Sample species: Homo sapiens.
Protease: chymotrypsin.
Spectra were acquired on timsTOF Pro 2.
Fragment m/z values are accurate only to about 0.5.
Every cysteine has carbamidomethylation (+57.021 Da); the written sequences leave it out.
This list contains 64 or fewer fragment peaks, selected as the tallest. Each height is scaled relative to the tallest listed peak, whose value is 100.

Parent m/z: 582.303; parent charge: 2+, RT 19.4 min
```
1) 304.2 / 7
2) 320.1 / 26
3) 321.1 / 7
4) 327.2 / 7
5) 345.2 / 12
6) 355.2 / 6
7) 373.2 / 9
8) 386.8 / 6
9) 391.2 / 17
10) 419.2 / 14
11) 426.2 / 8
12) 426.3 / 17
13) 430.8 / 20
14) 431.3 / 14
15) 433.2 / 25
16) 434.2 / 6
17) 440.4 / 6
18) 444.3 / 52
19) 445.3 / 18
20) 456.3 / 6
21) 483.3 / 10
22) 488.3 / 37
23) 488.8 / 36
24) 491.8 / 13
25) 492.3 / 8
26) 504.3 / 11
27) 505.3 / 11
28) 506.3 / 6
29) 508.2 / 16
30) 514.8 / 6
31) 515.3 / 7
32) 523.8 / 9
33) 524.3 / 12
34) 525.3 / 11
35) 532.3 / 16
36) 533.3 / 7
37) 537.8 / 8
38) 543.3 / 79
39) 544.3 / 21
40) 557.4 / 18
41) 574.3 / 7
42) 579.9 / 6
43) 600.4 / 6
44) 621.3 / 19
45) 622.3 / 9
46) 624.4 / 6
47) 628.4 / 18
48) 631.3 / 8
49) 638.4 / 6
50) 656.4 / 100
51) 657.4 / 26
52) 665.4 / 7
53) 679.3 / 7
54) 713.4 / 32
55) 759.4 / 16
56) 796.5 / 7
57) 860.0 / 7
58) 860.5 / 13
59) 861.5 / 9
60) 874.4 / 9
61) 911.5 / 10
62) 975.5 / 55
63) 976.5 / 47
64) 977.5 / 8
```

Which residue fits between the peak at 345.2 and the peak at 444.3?
The match is valine (V): gap 99.1, residue mass 99.1.

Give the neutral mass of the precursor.
1162.591 Da, found by subtracting 1.00728 from the m/z and multiplying the difference by 2.

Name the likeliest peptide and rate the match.
TDKVVIGM(ox)DVA
How sure: 99%

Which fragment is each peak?
  304.2 y3+
  327.2 b3-H2O+
  345.2 b3+
  426.3 b4-H2O+
  430.8 b8++
  433.2 y4-H2O+
  444.3 b4+
  445.3 b4+ isotope
  488.3 b9++
  508.2 y5+
  515.3 a5+
  537.8 b10++
  543.3 b5+
  544.3 b5+ isotope
  621.3 y6+
  622.3 y6+ isotope
  628.4 a6+
  638.4 b6-H2O+
  656.4 b6+
  657.4 b6+ isotope
  713.4 b7+
  860.5 b8+
  861.5 b8+ isotope
  975.5 b9+